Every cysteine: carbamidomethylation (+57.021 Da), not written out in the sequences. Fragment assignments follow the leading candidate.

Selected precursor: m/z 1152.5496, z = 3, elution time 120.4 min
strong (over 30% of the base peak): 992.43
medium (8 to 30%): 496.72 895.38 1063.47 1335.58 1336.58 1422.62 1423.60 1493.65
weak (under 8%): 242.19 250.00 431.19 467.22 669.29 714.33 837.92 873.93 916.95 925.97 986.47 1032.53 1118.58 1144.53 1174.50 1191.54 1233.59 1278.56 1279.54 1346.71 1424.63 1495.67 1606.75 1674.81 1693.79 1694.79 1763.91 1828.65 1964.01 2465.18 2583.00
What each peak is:
467.22	y3 +YER
669.29	y5 +SD
895.38	y7 +PE
992.43	y8 +P
496.72	y8 2+
1063.47	y9 +A
1191.54	y10 +Q
1278.56	y11 +S
1335.58	y12 +G
1422.62	y13 +S
1493.65	y14 +A
1606.75	y15 +L
1693.79	y16 +S
242.19	b2 +LK
1118.58	b9
1174.50	y10-NH3
1674.81	b14-NH3
837.92	b14-NH3 2+
916.95	b16-NH3 2+
1336.58	y12 isotope
1694.79	y16 isotope
Best candidate: LKQLYEQQSINSQMASLASGSQAPPESDYER [90%]
PTMs: none; Molecular formula: C146H231N41O54S; Share of listed intensity explained: 74%; Bonds covered: 14 of 30; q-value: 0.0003; From protein: RalA-binding protein 1 (Rlip, Q9VDG2); Position in protein: 553-583

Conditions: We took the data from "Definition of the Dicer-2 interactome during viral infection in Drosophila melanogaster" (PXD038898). Species sampled: Drosophila melanogaster. Sample conditions: material: whole adult flies; extract: anti-GFP immunoprecipitate. Proteolysis: trypsin. The instrument was Q Exactive.